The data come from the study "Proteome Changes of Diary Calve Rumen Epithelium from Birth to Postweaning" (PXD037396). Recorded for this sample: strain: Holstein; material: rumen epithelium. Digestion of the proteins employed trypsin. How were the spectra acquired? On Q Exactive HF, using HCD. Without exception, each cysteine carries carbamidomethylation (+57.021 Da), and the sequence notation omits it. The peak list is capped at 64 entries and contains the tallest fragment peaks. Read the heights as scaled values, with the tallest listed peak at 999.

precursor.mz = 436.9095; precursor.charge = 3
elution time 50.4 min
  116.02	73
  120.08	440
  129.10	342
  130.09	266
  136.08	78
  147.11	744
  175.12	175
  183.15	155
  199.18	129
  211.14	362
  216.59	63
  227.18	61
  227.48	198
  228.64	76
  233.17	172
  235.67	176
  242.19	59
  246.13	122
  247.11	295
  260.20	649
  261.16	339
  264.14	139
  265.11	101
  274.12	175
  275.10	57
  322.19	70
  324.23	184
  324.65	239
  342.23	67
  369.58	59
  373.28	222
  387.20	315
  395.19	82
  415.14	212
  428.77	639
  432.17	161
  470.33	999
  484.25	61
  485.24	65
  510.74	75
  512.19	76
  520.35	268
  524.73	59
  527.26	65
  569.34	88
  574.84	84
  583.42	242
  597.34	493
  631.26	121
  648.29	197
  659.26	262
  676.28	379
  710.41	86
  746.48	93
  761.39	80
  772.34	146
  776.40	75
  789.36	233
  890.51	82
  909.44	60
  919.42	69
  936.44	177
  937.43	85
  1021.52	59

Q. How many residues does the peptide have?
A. Residue count: 10.

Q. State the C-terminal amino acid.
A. K (lysine).

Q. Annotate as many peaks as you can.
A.
120.08,immonium F
129.10,y_1-H2O
130.09,y_1-NH3
147.11,y_1
216.59,b_3²⁺
260.20,y_2
265.11,b_4²⁺
373.28,y_3
395.19,b_6²⁺
415.14,b_3-NH3
432.17,b_3
512.19,b_4-NH3
520.35,y_4
574.84,y_9²⁺
648.29,a_5
659.26,b_5-NH3
676.28,b_5
772.34,b_6-NH3
789.36,b_6
919.42,b_7-NH3
936.44,b_7

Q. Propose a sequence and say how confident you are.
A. CDRPFLFLIK (almost certain)

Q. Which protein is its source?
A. Serpin domain-containing protein (LOC511695, A0A3Q1LY36), residues 365 to 374.

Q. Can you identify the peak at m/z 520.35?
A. m/z 520.35 = y_4; the last 4 residues (FLIK), charge 1+.